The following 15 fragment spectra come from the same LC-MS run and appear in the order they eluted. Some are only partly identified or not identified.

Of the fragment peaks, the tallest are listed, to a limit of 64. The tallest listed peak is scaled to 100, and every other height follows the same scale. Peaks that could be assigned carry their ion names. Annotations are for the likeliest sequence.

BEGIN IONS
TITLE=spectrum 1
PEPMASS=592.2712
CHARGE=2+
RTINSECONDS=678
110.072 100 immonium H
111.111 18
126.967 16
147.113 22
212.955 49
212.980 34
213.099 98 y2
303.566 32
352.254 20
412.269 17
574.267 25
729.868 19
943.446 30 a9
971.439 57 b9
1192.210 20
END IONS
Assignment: SRDGEEPTVHG
ID confidence: 60%

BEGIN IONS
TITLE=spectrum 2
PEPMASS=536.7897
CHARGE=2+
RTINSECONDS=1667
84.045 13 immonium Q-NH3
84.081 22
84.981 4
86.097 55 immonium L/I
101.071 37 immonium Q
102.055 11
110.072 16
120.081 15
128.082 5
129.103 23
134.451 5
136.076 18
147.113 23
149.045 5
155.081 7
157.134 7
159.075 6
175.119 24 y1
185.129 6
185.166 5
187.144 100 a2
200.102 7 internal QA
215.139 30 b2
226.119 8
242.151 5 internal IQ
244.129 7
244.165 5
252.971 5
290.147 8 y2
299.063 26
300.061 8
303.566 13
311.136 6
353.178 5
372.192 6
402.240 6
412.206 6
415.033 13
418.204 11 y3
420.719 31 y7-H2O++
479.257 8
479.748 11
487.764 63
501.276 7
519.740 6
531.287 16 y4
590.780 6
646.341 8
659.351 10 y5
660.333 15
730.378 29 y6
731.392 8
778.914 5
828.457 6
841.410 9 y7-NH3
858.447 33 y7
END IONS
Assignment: TIQAQLQDR
ID confidence: 99%
Residues the ladder does not order: T1-I2

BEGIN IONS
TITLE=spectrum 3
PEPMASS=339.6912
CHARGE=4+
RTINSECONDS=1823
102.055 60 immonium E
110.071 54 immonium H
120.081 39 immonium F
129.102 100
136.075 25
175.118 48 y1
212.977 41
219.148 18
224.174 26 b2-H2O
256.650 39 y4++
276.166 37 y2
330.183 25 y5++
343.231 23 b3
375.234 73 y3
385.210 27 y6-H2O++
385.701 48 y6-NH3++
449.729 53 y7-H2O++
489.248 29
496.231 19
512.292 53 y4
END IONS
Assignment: KLTPEQFHVTR
ID confidence: 99%
Residues the ladder does not order: K1-T3, P4-Q6

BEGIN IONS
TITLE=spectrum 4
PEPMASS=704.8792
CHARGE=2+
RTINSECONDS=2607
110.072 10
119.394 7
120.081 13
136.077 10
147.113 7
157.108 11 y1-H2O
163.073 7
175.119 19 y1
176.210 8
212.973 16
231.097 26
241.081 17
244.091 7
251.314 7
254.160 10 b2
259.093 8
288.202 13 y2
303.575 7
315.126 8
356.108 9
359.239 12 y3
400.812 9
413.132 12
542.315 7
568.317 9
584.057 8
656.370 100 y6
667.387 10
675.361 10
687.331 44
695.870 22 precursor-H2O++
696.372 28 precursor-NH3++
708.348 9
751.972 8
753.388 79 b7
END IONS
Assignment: RPELAADPAEALR
ID confidence: 90%
Residues the ladder does not order: R1-P2, E3-D7, P8-E10

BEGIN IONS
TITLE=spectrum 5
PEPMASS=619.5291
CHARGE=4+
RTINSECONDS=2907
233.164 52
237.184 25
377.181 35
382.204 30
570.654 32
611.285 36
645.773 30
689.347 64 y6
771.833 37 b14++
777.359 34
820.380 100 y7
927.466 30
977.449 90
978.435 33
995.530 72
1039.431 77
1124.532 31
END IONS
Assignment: TPNAVDGC[Propionamide]HVSC[Propionamide]SELMENDIAK
ID confidence: 60%

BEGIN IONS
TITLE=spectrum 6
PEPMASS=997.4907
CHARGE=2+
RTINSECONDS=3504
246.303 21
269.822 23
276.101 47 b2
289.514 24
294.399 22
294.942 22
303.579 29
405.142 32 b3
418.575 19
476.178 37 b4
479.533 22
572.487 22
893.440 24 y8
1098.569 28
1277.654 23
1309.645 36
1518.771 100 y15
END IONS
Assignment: M[Oxidation]QEAPGSATVIFAGDTNLR
ID confidence: 60%

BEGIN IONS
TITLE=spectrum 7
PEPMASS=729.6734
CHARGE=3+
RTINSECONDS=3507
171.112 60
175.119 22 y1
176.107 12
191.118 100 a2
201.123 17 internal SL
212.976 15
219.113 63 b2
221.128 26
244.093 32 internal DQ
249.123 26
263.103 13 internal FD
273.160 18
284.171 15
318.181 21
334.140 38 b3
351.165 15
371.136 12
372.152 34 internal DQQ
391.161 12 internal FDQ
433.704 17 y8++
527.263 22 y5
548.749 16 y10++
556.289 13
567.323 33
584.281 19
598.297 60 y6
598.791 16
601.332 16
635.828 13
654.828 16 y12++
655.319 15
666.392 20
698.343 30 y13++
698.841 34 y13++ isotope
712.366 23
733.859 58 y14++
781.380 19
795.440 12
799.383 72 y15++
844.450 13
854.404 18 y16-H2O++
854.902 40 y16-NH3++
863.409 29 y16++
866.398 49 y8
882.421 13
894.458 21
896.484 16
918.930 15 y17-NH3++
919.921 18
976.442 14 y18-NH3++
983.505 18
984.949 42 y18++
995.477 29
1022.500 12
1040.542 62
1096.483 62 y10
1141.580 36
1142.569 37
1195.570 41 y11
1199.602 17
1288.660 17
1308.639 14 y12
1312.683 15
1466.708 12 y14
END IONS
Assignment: AFDQQMASLVTEHMAGHGTR
ID confidence: 99%
Residues the ladder does not order: A1-F2, T11-E12, H13-M14, G16-T19

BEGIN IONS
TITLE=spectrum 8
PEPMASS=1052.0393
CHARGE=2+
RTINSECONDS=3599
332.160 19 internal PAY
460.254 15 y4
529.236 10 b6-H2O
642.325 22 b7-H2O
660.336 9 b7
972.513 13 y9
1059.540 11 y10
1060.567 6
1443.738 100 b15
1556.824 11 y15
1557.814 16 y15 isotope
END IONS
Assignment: GGTPAYLPSSLSPQSSLPTSR
ID confidence: 90%
Residues the ladder does not order: G1-Y6, P8-L11, P13-S15, S16-L17, P18-R21

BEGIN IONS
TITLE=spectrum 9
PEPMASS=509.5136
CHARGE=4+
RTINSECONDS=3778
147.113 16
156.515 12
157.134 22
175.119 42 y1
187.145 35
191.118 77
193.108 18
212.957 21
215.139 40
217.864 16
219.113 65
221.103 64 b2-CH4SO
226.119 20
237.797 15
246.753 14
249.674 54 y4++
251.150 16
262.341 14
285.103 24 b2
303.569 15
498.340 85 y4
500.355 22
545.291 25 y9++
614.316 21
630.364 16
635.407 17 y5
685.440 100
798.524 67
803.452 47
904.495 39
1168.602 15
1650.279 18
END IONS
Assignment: M[Oxidation]HPQSVLHSGYFHPLLR
ID confidence: 90%
Residues the ladder does not order: M1-H2, P3-H8, S9-F12, P14-L16

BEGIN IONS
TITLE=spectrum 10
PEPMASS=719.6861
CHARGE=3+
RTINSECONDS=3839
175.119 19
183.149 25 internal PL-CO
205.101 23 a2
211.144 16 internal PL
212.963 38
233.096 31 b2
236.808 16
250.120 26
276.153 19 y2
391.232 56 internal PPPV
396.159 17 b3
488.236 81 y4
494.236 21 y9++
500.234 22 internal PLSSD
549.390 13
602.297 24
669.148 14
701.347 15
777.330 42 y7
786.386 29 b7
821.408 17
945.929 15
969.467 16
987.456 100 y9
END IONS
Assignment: TMYPPPVPSTVPLSSDPDEK
ID confidence: 90%
Residues the ladder does not order: T1-M2, P4-V7, P8-V11, P12-L13, S14-D16, P17-D18, E19-K20

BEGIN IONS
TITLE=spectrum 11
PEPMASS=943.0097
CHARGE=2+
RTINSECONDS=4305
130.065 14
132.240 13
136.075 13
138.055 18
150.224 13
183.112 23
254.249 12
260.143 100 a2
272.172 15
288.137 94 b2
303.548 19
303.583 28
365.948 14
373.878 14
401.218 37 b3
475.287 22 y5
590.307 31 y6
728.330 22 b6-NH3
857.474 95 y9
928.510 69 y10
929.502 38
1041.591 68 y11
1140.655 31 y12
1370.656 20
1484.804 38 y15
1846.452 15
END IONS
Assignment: C[Propionamide]IITNEVLAPAVDAVASK
ID confidence: 90%
Residues the ladder does not order: C1-I2, T4-E6, P10-V12, A14-K18

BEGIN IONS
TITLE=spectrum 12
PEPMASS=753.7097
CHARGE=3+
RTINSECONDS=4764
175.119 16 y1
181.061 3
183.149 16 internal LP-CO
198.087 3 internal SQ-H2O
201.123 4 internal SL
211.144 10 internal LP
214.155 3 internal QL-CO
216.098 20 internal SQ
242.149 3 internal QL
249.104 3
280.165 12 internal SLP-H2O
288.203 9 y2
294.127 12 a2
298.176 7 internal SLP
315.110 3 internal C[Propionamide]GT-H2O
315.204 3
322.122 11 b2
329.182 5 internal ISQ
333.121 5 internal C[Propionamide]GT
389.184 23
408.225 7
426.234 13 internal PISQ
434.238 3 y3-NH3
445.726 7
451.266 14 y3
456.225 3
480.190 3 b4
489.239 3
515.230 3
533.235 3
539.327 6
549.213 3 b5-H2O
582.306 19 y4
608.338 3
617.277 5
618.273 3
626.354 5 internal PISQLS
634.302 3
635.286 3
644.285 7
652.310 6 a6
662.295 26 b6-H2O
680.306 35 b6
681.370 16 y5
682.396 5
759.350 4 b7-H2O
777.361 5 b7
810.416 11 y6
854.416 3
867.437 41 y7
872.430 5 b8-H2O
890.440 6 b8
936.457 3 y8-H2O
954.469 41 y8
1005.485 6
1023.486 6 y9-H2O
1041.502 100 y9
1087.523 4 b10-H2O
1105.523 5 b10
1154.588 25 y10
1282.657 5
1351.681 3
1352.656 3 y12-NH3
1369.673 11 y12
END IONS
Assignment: FC[Propionamide]GTSLPISQLSSGEVMYLR
ID confidence: 99%
Residues the ladder does not order: F1-C2, G3-T4, S5-L6, S9-Q10

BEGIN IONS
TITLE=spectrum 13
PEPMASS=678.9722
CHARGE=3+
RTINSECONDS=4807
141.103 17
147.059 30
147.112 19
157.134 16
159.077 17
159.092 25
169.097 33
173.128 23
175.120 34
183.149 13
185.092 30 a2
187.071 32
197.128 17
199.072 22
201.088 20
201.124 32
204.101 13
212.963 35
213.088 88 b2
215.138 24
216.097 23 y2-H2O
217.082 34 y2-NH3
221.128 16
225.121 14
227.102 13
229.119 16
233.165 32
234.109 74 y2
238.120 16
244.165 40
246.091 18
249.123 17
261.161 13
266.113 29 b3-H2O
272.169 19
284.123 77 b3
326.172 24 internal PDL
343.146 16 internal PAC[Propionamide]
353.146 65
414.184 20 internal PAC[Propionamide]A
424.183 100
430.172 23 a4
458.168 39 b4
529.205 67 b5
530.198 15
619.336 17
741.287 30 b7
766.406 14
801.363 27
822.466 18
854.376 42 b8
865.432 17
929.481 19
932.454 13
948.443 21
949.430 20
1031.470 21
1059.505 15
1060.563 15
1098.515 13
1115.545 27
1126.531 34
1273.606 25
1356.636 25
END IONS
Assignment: DPAC[Propionamide]APDLPAFSHGGFFTN
ID confidence: 90%
Residues the ladder does not order: D1-P2, P6-D7, P9-F17, T18-N19

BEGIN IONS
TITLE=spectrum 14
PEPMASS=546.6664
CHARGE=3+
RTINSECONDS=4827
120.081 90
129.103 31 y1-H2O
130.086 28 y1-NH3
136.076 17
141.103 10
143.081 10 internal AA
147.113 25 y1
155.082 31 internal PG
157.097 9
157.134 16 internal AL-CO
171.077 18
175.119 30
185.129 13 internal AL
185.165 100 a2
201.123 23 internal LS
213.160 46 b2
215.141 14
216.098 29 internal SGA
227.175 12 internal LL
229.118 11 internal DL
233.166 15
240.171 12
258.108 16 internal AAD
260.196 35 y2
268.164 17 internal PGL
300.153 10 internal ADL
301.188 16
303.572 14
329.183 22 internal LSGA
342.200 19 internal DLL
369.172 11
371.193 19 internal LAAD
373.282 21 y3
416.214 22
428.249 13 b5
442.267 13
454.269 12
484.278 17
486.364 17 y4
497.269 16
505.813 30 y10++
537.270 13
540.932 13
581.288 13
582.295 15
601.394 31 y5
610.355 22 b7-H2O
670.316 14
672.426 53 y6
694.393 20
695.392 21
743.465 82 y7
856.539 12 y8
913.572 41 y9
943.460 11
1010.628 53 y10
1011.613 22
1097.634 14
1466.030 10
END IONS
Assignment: VLSGALSPGLAADLLLK
ID confidence: 99%
Residues the ladder does not order: V1-L2, S3-A5, L6-S7

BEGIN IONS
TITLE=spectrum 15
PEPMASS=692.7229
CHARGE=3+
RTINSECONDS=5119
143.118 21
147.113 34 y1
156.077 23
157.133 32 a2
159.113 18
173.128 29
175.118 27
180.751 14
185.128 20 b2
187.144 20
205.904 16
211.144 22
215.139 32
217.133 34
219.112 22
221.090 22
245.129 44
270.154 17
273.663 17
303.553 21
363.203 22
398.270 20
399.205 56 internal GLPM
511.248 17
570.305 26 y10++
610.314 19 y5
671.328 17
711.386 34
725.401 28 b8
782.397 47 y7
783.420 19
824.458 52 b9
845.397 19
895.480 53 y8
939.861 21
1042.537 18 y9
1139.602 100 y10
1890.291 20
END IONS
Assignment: IAAGLPMAVIPFLTANVSYK
ID confidence: 90%
Residues the ladder does not order: I1-A2, A3-A8, T14-A15, N16-Y19

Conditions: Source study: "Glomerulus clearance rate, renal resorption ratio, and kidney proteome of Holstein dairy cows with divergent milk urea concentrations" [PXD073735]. This sample is of Bos taurus origin. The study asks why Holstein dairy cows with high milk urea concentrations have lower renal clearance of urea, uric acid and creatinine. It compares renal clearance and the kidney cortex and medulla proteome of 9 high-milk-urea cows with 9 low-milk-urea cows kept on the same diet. Conditions of this sample: strain: German Holstein; material: kidney cortex and medulla; medium: total mixed ration, 15% crude protein. Proteins were subjected to digestion with trypsin. What were the spectra measured on? Q Exactive HF.